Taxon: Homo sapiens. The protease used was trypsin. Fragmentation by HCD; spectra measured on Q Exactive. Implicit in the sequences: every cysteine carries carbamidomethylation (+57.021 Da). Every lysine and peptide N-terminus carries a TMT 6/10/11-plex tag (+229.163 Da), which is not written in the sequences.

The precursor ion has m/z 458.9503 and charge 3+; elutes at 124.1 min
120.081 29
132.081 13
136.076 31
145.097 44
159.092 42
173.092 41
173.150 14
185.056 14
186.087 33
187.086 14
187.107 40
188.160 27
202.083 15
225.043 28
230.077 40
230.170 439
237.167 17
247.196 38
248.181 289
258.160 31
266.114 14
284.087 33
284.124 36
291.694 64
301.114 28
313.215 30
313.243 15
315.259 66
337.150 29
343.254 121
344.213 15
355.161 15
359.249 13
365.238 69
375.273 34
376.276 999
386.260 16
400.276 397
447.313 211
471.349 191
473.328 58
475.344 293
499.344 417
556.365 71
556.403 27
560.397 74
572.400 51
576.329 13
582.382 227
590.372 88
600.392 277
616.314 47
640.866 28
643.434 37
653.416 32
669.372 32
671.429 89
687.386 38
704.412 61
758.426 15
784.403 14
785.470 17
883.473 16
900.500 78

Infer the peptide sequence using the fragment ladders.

The precursor ion at m/z 458.9503 carries charge 3+, so its neutral mass is 1373.829 Da.

y ladder (C-terminus first), start = water + proton (19.018):
y1 376.276: +357.258 = K(+229.16)
y2 475.344: +99.068 = V
y3 590.372: +115.028 = D
y4 704.412: +114.040 = N
Step from the final y ion to the whole peptide (MH+): 670.42 = a gap, left open

The b-ion series, read from the N-terminus, with a start of 1.007 (one proton):
b1 343.254: +342.247 = L/I with the terminal +229.16
b2 400.276: +57.022 = G
b3 499.344: +99.068 = V
b4 600.392: +101.048 = T
b5 671.429: +71.037 = A
b6 785.470: +114.041 = N
b7 900.500: +115.030 = D
Last b ion to MH+ minus water: 456.33 = a gap (could be K(+229.16) + V, in either order)

Answer: the peptide is LGVTANDVK, with calculated mass 1373.828 Da. The ladders do not distinguish L from I.

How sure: 99%
Peak assignments: 376.276 y1, 475.344 y2, 590.372 y3, 704.412 y4, 343.254 b1, 400.276 b2, 499.344 b3, 600.392 b4, 671.429 b5, 785.470 b6, 900.500 b7, 359.249 y1-NH3, 687.386 y4-NH3, 758.426 y5-NH3, 582.382 b4-H2O, 653.416 b5-H2O, 883.473 b7-NH3, 315.259 a1, 471.349 a3, 572.400 a4, 643.434 a5, 145.097 TA-CO internal, 173.092 TA internal, 186.087 AN internal, 202.083 ND-CO internal, 230.077 ND internal, 301.114 AND internal, 230.170 whole tag